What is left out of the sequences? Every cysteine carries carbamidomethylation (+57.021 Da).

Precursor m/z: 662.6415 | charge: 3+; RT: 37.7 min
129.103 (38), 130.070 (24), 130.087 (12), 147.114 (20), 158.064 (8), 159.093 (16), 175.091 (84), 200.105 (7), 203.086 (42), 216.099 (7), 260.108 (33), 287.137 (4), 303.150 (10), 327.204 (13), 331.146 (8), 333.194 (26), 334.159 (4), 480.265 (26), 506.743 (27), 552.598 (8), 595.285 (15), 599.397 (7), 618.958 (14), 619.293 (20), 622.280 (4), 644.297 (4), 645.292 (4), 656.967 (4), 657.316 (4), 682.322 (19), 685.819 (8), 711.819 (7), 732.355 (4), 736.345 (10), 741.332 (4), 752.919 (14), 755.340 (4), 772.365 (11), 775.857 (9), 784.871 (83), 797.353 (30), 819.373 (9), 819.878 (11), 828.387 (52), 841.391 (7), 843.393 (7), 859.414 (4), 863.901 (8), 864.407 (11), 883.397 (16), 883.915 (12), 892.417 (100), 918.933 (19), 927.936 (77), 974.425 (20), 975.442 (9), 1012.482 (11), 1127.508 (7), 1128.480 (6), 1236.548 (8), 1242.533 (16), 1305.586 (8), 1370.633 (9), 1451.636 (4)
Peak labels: {"147.114": "y1", "333.194": "y2", "480.265": "y3", "682.322": "y5", "797.353": "y6", "1012.482": "y8", "506.743": "y8(2+)", "1127.508": "y9", "1242.533": "y10", "1370.633": "y11", "685.819": "y11(2+)", "736.345": "y12(2+)", "784.871": "y13(2+)", "828.387": "y14(2+)", "863.901": "y15(2+)", "892.417": "y16(2+)", "595.285": "y16(3+)", "927.936": "y17(2+)", "618.958": "y17(3+)", "203.086": "b2", "260.108": "b3", "331.146": "b4", "974.425": "b10", "129.103": "y1-18", "130.087": "y1-17", "819.878": "y14-17(2+)", "918.933": "y17-18(2+)", "841.391": "b9-18", "175.091": "a2", "303.150": "a4", "656.967": "p-17(3+)", "200.105": "AGA internal", "216.099": "GAS internal", "287.137": "AGAS internal", "327.204": "PTK internal", "334.159": "FW internal", "644.297": "PTKDDS internal", "159.093": "immonium W", "619.293": "y17(3+) 13C", "864.407": "y15(2+) 13C"}
Likeliest peptide: MAGASPTKDDSKDSDFWK (99%)
Modifications: none
Elemental formula: C85H128N22O31S
Precursor error: +9.6 ppm
Intensity explained: 83%
Protein's organism: Homo sapiens

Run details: Organism: Homo sapiens. Proteins were cut into peptides with trypsin. Fragmentation method: HCD.